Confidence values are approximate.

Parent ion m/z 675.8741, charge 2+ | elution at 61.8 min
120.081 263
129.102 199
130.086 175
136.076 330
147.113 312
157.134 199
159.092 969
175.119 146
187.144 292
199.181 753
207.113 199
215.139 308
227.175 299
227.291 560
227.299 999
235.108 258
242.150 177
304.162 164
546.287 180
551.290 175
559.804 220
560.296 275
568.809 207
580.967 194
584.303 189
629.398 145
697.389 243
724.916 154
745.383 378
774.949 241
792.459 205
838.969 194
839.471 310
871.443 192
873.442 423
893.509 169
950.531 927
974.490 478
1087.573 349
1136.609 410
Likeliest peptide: LTWGTYQQLLK, very high
Modified residues: none
Elemental formula: C64H99N15O17
Precursor error: -0.5 ppm
Matched intensity: 40%
Cleavages seen: 6 of 10
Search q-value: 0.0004
Protein's organism: Homo sapiens
Precursor neutral mass: 1349.734 Da
Peak labels:
- 159.092: immonium W
- 950.531: y8
- 1136.609: y9
- 136.076: immonium Y
- 147.113: y1
- 215.139: b2
- 187.144: a2
- 560.296: y9-NH3++
- 559.804: y9-H2O++
- 568.809: y9++
- 792.459: y6
- 129.102: y1-H2O
- 130.086: y1-NH3
- 893.509: y7
- 629.398: y5
Apparently also in the isolation window: IIGAVDQIQLTQAQLEER (3+), giving y1 175.119, b2 227.175, y2 304.162, y4 546.287, b7 697.389, y6 745.383, y7 873.442, y8 974.490, y9 1087.573

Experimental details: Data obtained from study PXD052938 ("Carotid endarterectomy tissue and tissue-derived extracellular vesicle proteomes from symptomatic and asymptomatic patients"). The biological source of the sample is Homo sapiens. Cleaved with trypsin. Mass spectrometer Orbitrap Exploris 480, fragmentation HCD.